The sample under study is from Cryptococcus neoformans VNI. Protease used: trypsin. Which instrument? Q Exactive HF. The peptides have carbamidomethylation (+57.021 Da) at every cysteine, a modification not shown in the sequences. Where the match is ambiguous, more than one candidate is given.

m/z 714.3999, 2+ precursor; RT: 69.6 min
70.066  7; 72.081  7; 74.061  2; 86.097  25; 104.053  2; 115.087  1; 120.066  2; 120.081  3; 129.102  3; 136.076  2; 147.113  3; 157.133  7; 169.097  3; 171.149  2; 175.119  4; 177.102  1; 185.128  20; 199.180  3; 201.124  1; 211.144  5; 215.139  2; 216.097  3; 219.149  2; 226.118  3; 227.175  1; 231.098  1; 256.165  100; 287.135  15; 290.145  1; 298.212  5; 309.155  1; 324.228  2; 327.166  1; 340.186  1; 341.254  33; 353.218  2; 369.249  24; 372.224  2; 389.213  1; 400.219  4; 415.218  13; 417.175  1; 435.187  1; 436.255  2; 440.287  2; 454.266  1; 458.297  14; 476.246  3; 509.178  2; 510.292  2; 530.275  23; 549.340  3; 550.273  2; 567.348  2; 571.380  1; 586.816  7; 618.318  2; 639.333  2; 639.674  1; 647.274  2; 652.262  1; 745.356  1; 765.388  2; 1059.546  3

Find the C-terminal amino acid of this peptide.
R = arginine.

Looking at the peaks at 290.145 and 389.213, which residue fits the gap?
Observed difference: 99.068. Matching residue: valine (V). Residue mass: 99.068.

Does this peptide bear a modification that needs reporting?
None.

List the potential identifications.
IAALPASSQLSVDR
Confidence: 99%

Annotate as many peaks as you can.
175.119 y1, 290.145 y2, 389.213 y3, 476.246 y4, 1059.546 y10, 530.275 y10^2, 586.816 y11^2, 185.128 b2, 256.165 b3, 369.249 b4, 157.133 a2, 341.254 a4, 169.097 internal PA, 201.124 internal LS, 211.144 internal LP, 216.097 internal SQ, 353.218 internal AALP, 415.218 internal LSVD, 70.066 immonium P, 72.081 immonium V, 86.097 immonium L/I

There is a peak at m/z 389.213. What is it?
Peak at m/z 389.213, assigned y3: the last 3 residues (VDR), charge 1+.

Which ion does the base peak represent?
m/z: 256.165 | Ion: b3 | Description: the first 3 residues (IAA), charge 1+

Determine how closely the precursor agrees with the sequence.
Error +5.1 ppm vs. calculated m/z 714.3963.